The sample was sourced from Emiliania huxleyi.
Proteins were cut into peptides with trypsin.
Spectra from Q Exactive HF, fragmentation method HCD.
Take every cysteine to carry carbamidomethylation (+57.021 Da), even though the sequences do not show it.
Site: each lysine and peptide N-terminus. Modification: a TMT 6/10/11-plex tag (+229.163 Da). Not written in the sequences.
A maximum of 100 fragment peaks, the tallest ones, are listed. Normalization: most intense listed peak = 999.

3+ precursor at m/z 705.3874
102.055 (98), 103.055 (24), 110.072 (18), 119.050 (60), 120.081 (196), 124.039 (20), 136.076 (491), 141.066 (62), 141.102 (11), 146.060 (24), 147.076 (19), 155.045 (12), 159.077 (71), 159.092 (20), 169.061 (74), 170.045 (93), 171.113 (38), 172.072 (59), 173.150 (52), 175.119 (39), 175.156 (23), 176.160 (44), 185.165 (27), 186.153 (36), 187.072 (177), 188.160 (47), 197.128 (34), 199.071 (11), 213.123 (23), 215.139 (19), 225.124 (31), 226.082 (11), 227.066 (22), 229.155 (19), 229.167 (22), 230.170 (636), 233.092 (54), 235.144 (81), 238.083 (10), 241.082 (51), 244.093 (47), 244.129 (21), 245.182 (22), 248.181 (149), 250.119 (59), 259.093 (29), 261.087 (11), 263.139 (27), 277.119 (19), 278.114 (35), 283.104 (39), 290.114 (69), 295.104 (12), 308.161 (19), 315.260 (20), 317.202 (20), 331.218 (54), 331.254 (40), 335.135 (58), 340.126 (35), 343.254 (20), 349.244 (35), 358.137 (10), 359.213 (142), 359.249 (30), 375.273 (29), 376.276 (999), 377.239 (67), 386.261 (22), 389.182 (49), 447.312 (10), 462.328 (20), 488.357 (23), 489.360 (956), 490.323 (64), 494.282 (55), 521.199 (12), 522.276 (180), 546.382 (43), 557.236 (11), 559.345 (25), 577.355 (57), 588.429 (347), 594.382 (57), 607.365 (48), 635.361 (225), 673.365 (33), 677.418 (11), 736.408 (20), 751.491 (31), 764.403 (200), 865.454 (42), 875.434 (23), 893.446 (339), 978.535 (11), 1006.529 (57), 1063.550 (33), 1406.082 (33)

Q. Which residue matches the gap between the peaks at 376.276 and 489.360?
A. A residue mass of 113.084, that of leucine or isoleucine (L/I), matches the observed gap of 113.084.

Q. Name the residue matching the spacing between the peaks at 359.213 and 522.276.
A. The difference is 163.063, which corresponds to tyrosine (Y), residue mass 163.063.

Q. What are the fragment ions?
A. 376.28: y1, 489.36: y2, 245.18: y2^2+, 588.43: y3, 751.49: y4, 359.21: b1, 522.28: b2, 635.36: b3, 764.40: b4, 893.45: b5, 1006.53: b6, 1063.55: b7, 359.25: y1-17, 875.43: b5-18, 331.22: a1, 494.28: a2, 607.37: a3, 736.41: a4, 865.45: a5, 978.54: a6, 159.08: internal-GE-28, 169.06: internal-GE-18, 171.11: internal-LG, 172.07: internal-GN, 187.07: internal-GE, 226.08: internal-GEG-18, 235.14: internal-YV-28, 241.08: internal-EE-18, 244.09: internal-GEG, 250.12: internal-NY-28, 259.09: internal-EE, 263.14: internal-YV, 278.11: internal-NY, 335.14: internal-GNY, 358.14: internal-GEGN, 102.06: imm E, 136.08: imm Y, 230.17: intact tag

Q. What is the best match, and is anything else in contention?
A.
1. EYLEELGEGNYVIK (99%)